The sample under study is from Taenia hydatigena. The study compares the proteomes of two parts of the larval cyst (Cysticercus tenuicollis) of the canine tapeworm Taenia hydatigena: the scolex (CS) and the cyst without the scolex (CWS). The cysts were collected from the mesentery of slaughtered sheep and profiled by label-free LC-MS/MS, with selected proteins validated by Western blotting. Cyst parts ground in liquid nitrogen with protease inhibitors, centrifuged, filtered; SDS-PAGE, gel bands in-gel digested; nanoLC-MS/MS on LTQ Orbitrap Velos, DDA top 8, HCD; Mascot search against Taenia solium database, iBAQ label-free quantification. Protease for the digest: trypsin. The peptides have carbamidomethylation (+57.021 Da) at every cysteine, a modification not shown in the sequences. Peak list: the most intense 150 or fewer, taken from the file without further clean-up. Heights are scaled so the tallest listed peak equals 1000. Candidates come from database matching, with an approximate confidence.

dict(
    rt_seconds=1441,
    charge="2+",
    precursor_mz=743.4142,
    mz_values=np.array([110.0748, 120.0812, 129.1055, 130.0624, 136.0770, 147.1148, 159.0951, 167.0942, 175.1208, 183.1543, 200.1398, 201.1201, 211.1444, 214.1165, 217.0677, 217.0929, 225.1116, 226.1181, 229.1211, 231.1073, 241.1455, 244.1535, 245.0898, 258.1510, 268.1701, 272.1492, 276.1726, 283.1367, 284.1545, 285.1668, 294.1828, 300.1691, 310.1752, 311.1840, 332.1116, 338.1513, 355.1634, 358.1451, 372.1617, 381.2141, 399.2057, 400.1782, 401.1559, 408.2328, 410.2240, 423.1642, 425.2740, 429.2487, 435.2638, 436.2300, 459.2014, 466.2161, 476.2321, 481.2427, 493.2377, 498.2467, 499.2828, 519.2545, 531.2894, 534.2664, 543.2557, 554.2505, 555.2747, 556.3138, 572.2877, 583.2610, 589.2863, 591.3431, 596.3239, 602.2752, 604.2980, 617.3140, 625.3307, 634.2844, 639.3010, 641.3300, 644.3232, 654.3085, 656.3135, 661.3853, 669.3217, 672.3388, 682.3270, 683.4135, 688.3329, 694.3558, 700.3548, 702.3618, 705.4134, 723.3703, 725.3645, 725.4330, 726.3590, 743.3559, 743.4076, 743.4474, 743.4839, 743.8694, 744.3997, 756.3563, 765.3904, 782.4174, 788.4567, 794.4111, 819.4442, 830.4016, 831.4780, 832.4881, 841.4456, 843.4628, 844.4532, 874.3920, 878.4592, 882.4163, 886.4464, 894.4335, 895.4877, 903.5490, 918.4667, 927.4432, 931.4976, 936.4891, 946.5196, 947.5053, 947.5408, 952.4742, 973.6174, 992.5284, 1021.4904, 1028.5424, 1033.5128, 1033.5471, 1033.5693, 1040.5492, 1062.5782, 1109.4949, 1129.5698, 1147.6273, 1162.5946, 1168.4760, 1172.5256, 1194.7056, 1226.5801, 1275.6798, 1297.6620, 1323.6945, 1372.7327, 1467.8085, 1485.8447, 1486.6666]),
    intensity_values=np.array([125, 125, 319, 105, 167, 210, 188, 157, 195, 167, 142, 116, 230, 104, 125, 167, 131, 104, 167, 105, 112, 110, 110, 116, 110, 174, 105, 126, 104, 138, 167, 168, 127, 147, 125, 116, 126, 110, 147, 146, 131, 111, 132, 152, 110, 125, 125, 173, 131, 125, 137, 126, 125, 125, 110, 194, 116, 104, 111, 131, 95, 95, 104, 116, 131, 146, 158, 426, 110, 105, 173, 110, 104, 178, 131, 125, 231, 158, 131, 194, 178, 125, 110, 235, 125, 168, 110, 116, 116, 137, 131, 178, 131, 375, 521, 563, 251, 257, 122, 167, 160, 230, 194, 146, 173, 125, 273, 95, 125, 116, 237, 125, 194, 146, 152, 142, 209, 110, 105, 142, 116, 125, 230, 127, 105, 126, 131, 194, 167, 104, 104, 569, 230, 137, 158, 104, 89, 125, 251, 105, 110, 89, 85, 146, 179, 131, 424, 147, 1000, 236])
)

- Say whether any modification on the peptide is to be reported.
  The answer is no.

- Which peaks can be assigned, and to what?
  591.3431 -> y_5, 1372.7327 -> y_12, 1162.5946 -> y_10, 211.1444 -> b_2, 782.4174 -> b_7, 147.1148 -> y_1, 895.4877 -> b_8, 992.5284 -> b_9, 878.4592 -> b_8-NH3, 819.4442 -> y_7, 136.0770 -> immonium Y, 765.3904 -> b_7-NH3, 381.2141 -> y_3, 1275.6798 -> y_11, 947.5053 -> y_8, 310.1752 -> y_2, 425.2740 -> b_4, 531.2894 -> y_9 2+

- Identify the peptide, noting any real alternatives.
  IPLTNQDIPIAYK 0.99

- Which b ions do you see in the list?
  b2, b4, b7, b8 and b9.